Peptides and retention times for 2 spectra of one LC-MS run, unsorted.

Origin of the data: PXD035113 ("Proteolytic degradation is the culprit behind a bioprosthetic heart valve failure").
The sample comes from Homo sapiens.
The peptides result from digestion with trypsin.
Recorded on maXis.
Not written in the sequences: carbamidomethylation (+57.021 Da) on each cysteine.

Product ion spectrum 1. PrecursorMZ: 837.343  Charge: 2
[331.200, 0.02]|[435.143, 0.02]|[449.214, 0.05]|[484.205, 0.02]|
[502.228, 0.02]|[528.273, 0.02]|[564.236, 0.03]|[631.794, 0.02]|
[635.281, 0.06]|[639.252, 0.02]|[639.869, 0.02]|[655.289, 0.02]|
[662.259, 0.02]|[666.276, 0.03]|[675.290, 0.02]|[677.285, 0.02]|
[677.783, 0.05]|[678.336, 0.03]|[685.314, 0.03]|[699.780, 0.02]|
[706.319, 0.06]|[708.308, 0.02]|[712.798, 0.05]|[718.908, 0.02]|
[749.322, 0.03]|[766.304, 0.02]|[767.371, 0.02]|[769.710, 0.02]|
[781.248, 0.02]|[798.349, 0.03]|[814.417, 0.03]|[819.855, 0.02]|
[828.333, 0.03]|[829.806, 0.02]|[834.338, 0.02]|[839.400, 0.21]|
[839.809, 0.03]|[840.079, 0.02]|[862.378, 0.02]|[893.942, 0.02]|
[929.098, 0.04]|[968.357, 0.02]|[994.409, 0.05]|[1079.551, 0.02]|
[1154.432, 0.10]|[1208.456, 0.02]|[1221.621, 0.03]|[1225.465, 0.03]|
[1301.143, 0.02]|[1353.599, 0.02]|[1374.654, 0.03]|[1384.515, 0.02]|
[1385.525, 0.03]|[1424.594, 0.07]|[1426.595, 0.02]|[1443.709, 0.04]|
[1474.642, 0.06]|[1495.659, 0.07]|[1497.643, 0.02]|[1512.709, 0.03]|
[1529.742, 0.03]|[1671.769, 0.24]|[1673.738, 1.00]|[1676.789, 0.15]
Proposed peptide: AAFTECCQAADKAAC (99%)
Assignments:
[331.200, 0.02] [unassigned]|[435.143, 0.02] [unassigned]|[449.214, 0.05] [y4+]|[484.205, 0.02] [unassigned]|
[502.228, 0.02] [b5-H2O+]|[528.273, 0.02] [unassigned]|[564.236, 0.03] [y5+]|[631.794, 0.02] [unassigned]|
[635.281, 0.06] [y6+]|[639.252, 0.02] [unassigned]|[639.869, 0.02] [unassigned]|[655.289, 0.02] [unassigned]|
[662.259, 0.02] [b6-H2O+]|[666.276, 0.03] [unassigned]|[675.290, 0.02] [unassigned]|[677.285, 0.02] [b12++]|
[677.783, 0.05] [unassigned]|[678.336, 0.03] [unassigned]|[685.314, 0.03] [unassigned]|[699.780, 0.02] [unassigned]|
[706.319, 0.06] [y7+]|[708.308, 0.02] [unassigned]|[712.798, 0.05] [b13++]|[718.908, 0.02] [unassigned]|
[749.322, 0.03] [unassigned]|[766.304, 0.02] [y13++]|[767.371, 0.02] [unassigned]|[769.710, 0.02] [unassigned]|
[781.248, 0.02] [unassigned]|[798.349, 0.03] [unassigned]|[814.417, 0.03] [unassigned]|[819.855, 0.02] [unassigned]|
[828.333, 0.03] [precursor-H2O++]|[829.806, 0.02] [unassigned]|[834.338, 0.02] [unassigned]|[839.400, 0.21] [unassigned]|
[839.809, 0.03] [unassigned]|[840.079, 0.02] [unassigned]|[862.378, 0.02] [unassigned]|[893.942, 0.02] [unassigned]|
[929.098, 0.04] [unassigned]|[968.357, 0.02] [b8+]|[994.409, 0.05] [y9+]|[1079.551, 0.02] [unassigned]|
[1154.432, 0.10] [y10+]|[1208.456, 0.02] [b11-NH3+]|[1221.621, 0.03] [unassigned]|[1225.465, 0.03] [b11+]|
[1301.143, 0.02] [unassigned]|[1353.599, 0.02] [unassigned]|[1374.654, 0.03] [unassigned]|[1384.515, 0.02] [y12+]|
[1385.525, 0.03] [y12+ isotope]|[1424.594, 0.07] [b13+]|[1426.595, 0.02] [unassigned]|[1443.709, 0.04] [unassigned]|
[1474.642, 0.06] [unassigned]|[1495.659, 0.07] [b14+]|[1497.643, 0.02] [unassigned]|[1512.709, 0.03] [unassigned]|
[1529.742, 0.03] [unassigned]|[1671.769, 0.24] [unassigned]|[1673.738, 1.00] [unassigned]|[1676.789, 0.15] [unassigned]
Elution time: 13.4 minutes

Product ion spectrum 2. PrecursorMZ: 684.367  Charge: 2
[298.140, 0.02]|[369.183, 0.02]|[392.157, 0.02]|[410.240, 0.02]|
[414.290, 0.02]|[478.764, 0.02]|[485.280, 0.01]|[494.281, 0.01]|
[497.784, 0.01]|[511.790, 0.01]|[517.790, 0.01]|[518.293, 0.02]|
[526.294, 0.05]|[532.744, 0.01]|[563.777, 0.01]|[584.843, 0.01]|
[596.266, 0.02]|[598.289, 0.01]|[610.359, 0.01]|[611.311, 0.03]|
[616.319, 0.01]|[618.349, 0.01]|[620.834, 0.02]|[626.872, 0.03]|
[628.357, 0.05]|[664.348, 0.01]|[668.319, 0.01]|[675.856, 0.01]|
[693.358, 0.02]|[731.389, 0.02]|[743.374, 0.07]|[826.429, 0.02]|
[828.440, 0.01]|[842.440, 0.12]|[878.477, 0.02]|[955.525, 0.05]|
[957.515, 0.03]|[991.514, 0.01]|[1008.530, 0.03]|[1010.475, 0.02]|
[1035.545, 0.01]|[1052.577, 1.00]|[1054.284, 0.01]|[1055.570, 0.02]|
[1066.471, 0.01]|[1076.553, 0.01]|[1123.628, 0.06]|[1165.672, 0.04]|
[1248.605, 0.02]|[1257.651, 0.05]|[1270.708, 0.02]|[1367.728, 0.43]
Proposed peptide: DSLPLVDTHSKR (99%)
Assignments:
[298.140, 0.02] [b3-H2O+]|[369.183, 0.02] [unassigned]|[392.157, 0.02] [unassigned]|[410.240, 0.02] [unassigned]|
[414.290, 0.02] [unassigned]|[478.764, 0.02] [unassigned]|[485.280, 0.01] [unassigned]|[494.281, 0.01] [unassigned]|
[497.784, 0.01] [unassigned]|[511.790, 0.01] [unassigned]|[517.790, 0.01] [y9-H2O++]|[518.293, 0.02] [unassigned]|
[526.294, 0.05] [unassigned]|[532.744, 0.01] [unassigned]|[563.777, 0.01] [unassigned]|[584.843, 0.01] [unassigned]|
[596.266, 0.02] [unassigned]|[598.289, 0.01] [unassigned]|[610.359, 0.01] [unassigned]|[611.311, 0.03] [unassigned]|
[616.319, 0.01] [unassigned]|[618.349, 0.01] [unassigned]|[620.834, 0.02] [unassigned]|[626.872, 0.03] [unassigned]|
[628.357, 0.05] [y5+]|[664.348, 0.01] [unassigned]|[668.319, 0.01] [unassigned]|[675.856, 0.01] [precursor-NH3++]|
[693.358, 0.02] [unassigned]|[731.389, 0.02] [unassigned]|[743.374, 0.07] [y6+]|[826.429, 0.02] [unassigned]|
[828.440, 0.01] [unassigned]|[842.440, 0.12] [y7+]|[878.477, 0.02] [unassigned]|[955.525, 0.05] [y8+]|
[957.515, 0.03] [unassigned]|[991.514, 0.01] [unassigned]|[1008.530, 0.03] [unassigned]|[1010.475, 0.02] [unassigned]|
[1035.545, 0.01] [y9-NH3+]|[1052.577, 1.00] [y9+]|[1054.284, 0.01] [unassigned]|[1055.570, 0.02] [unassigned]|
[1066.471, 0.01] [unassigned]|[1076.553, 0.01] [unassigned]|[1123.628, 0.06] [unassigned]|[1165.672, 0.04] [y10+]|
[1248.605, 0.02] [unassigned]|[1257.651, 0.05] [unassigned]|[1270.708, 0.02] [unassigned]|[1367.728, 0.43] [unassigned]
Elution time: 21.7 minutes